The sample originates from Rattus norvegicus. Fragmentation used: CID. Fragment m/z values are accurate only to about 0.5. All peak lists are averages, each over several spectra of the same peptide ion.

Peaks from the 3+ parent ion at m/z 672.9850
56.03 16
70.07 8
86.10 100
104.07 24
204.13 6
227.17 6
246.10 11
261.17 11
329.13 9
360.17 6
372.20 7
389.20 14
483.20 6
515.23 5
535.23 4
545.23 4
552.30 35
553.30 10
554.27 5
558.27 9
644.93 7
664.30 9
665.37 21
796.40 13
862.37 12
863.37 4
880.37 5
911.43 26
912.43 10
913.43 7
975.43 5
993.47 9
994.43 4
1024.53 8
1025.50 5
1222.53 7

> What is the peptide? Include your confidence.
- SGTTWMSEILDMIYQGGK, probability 99%

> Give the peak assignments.
m/z 86.10: imm L/I
m/z 104.07: imm M
m/z 204.13: y2
m/z 246.10: b3
m/z 261.17: y3
m/z 329.13: b4-H2O
m/z 372.20: y4-NH3
m/z 389.20: y4
m/z 515.23: b5-H2O
m/z 535.23: y5-NH3
m/z 552.30: y5
m/z 553.30: y5 isotope
m/z 664.30: b6
m/z 665.37: y6
m/z 796.40: y7
m/z 862.37: b8-H2O
m/z 863.37: b8-H2O isotope
m/z 880.37: b8
m/z 911.43: y8
m/z 912.43: y8 isotope
m/z 975.43: b9-H2O
m/z 993.47: b9
m/z 994.43: b9 isotope
m/z 1024.53: y9
m/z 1025.50: y9 isotope

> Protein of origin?
Sulfotransferase 1A1 (Sult1a1, P17988), residues 45 to 62.

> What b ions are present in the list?
b3, b6, b8 and b9.

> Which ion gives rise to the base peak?
m/z 86.10 is identified as imm L/I, representing the immonium ion of leucine or isoleucine.